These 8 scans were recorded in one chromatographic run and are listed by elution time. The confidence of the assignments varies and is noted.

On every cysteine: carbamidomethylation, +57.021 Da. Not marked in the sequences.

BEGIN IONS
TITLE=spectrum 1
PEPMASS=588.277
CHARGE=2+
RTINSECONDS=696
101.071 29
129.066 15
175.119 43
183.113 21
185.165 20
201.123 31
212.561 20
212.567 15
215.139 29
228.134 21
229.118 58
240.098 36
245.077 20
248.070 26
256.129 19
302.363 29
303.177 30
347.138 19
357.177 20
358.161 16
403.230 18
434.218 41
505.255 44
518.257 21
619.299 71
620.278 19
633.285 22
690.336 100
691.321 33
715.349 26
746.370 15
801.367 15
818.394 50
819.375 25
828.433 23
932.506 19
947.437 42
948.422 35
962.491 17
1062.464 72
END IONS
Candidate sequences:
#1 IN[+0.9840]EQANAMQR	98%
PTMs: deamidation on N2
Observed mass: 1174.539 Da
Peak assignments:
175.119,y1+
303.177,y2+
434.218,y3+
505.255,y4+
619.299,y5+
690.336,y6+
818.394,y7+
947.437,y8+
1062.464,y9+
229.118,b2+
358.161,b3+
801.367,y7-NH3+
201.123,a2+
245.077,internal-N[+0.9840]E
101.071,imm(Q)

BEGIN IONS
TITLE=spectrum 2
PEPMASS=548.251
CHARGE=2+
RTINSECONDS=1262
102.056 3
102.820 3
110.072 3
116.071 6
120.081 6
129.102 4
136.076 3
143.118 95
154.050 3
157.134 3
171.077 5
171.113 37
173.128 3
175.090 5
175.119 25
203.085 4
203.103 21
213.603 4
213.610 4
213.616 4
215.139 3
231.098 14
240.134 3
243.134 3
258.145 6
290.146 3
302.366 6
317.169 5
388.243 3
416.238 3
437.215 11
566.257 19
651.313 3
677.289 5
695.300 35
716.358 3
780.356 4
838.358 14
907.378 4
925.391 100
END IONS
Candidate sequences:
#1 AVSE[+14.0157]EEFDR	90%
PTMs: methylation on E4
Observed mass: 1094.487 Da
Peak assignments:
175.119,y1+
290.146,y2+
437.215,y3+
566.257,y4+
695.300,y5+
838.358,y6+
925.391,y7+
171.113,b2+
258.145,b3+
677.289,y5-H2O+
907.378,y7-H2O+
240.134,b3-H2O+
143.118,a2+
203.103,internal-SE[+14.0157]-CO
231.098,internal-SE[+14.0157]
102.056,imm(E)
120.081,imm(F)

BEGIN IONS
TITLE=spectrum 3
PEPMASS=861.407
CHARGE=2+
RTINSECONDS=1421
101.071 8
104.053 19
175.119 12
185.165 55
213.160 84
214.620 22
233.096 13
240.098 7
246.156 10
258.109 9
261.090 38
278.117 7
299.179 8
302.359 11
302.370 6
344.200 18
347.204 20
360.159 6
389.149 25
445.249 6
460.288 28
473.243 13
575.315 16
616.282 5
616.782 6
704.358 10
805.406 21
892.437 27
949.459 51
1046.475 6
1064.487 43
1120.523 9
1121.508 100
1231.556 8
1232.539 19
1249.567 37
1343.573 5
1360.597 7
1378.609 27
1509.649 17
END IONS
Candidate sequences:
#1 LVMEQGN[+0.9840]GSTEDLTAR	99%
PTMs: deamidation on N7
Organism: Legionella pneumophila
Observed mass: 1720.799 Da
Peak assignments:
175.119,y1+
246.156,y2+
347.204,y3+
460.288,y4+
575.315,y5+
704.358,y6+
805.406,y7+
892.437,y8+
949.459,y9+
1064.487,y10+
1121.508,y11+
1249.567,y12+
1378.609,y13+
1509.649,y14+
213.160,b2+
344.200,b3+
473.243,b4+
1046.475,y10-H2O+
1231.556,y12-H2O+
1232.539,y12-NH3+
616.282,y12-H2O++
1360.597,y13-H2O+
185.165,a2+
445.249,a4+
233.096,internal-ME-CO
240.098,internal-EQ-H2O
258.109,internal-EQ
261.090,internal-ME
360.159,internal-VME
389.149,internal-MEQ
101.071,imm(Q)
104.053,imm(M)
616.782,y12-H2O++ 13C

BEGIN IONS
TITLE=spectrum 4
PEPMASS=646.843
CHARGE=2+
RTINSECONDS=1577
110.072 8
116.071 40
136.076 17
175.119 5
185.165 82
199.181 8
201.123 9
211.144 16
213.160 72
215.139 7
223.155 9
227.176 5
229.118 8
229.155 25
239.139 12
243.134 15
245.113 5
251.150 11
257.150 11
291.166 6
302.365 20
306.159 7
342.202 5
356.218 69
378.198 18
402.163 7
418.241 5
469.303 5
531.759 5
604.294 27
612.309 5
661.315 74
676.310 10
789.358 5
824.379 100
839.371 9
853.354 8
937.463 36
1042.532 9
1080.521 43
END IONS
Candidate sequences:
#1 IVE[+14.0157]IYGPESSGK	90%
PTMs: methylation on E3
Organism: Legionella pneumophila
Observed mass: 1291.671 Da
Peak assignments:
291.166,y3+
378.198,y4+
604.294,y6+
661.315,y7+
824.379,y8+
937.463,y9+
1080.521,y10+
213.160,b2+
356.218,b3+
469.303,b4+
531.759,y10-H2O++
185.165,a2+
215.139,internal-VE[+14.0157]-CO
229.155,internal-E[+14.0157]I-CO
239.139,internal-E[+14.0157]I-H2O
243.134,internal-VE[+14.0157]
257.150,internal-E[+14.0157]I
136.076,imm(Y)

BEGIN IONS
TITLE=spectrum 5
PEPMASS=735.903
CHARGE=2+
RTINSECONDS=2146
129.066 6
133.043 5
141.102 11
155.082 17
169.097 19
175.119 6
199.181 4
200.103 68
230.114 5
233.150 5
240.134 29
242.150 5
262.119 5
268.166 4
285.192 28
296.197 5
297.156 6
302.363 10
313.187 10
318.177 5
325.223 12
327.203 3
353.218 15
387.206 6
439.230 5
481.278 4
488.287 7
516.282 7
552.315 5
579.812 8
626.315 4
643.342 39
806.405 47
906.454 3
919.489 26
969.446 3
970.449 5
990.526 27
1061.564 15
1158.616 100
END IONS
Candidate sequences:
#1 AGALPAAIYPVEE[+14.0157]R	85%
#2 none of these	15%
PTMs: methylation on E13
Organism: Legionella pneumophila
Observed mass: 1469.791 Da
Peak assignments:
175.119,y1+
318.177,y2+
643.342,y5+
806.405,y6+
919.489,y7+
990.526,y8+
1061.564,y9+
1158.616,y10+
579.812,y10++
129.066,b2+
200.103,b3+
313.187,b4+
481.278,b6+
552.315,b7+
626.315,y5-NH3+
285.192,a4+
141.102,internal-PA-CO
169.097,internal-PA
240.134,internal-PAA
242.150,internal-GAL
353.218,internal-ALPA
516.282,internal-PAAIY

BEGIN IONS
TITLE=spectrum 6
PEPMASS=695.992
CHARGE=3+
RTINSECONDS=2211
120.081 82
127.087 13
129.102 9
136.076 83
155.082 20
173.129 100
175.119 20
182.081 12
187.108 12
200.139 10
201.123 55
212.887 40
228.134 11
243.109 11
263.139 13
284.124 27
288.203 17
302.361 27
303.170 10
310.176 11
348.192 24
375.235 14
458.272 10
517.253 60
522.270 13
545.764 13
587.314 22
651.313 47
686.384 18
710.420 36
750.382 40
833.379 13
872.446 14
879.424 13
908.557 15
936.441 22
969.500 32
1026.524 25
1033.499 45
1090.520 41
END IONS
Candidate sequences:
#1 SLFAN[+0.9840]GQNYGPGEVEM[+15.9949]SLR	70%
#2 SLFANGQ[+0.9840]NYGPGEVEM[+15.9949]SLR	15%
#3 SLFANGQN[+0.9840]YGPGEVEM[+15.9949]SLR	10%
Observed mass: 2084.954 Da
Peak assignments for the first candidate:
175.119,y1+
288.203,y2+
375.235,y3+
522.270,y4+
651.313,y5+
750.382,y6+
879.424,y7+
936.441,y8+
1033.499,y9+
517.253,y9++
1090.520,y10+
545.764,y10++
201.123,b2+
348.192,b3+
833.379,b8+
458.272,y4-CH4SO+
587.314,y5-CH4SO+
686.384,y6-CH4SO+
872.446,y8-CH4SO+
969.500,y9-CH4SO+
1026.524,y10-CH4SO+
173.129,a2+
127.087,internal-GP-CO
155.082,internal-GP
243.109,internal-QN
284.124,internal-PGE
120.081,imm(F)
136.076,imm(Y)

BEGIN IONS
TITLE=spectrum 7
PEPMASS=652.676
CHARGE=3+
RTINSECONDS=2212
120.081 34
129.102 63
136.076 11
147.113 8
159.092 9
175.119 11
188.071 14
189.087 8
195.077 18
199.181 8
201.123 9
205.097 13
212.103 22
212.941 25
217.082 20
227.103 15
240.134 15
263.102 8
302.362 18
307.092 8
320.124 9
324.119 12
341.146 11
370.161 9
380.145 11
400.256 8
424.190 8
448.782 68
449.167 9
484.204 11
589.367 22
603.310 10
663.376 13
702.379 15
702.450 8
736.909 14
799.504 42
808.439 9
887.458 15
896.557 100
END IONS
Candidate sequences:
#1 NPEE[+14.0157]FGDEKPPITSLIR	90%
PTMs: methylation on E4
Observed mass: 1955.006 Da
Peak assignments:
175.119,y1+
589.367,y5+
702.450,y6+
799.504,y7+
400.256,y7++
896.557,y8+
448.782,y8++
663.376,y12++
736.909,y13++
808.439,y14++
212.103,b2+
341.146,b3+
484.204,b4+
195.077,b2-NH3+
324.119,b3-NH3+
189.087,internal-TS
201.123,internal-SL
205.097,internal-FG
227.103,internal-PE
320.124,internal-FGD
370.161,internal-PEE[+14.0157]
449.167,internal-FGDE
120.081,imm(F)

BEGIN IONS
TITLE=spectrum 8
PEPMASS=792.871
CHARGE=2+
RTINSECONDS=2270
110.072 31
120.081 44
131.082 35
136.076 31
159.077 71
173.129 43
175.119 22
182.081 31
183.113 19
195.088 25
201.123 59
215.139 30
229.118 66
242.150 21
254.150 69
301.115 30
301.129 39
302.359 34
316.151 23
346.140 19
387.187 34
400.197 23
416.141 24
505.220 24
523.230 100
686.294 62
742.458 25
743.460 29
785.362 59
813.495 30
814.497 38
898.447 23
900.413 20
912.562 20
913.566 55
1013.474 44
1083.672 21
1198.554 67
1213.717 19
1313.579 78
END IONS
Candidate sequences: no confident match
Observed mass: 1583.727 Da

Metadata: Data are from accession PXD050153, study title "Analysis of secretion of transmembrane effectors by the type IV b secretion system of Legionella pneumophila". Sample from Legionella pneumophila. Sucrose gradient membrane fractionation into 12 fractions, optional 8 M urea extraction, SDS-PAGE, in-gel trypsin/chymotrypsin digestion; Easy-nLC 1200 reversed phase 57 or 87 min gradient, Q Exactive HF data-dependent HCD. Digest: trypsin. Fragmentation used: HCD.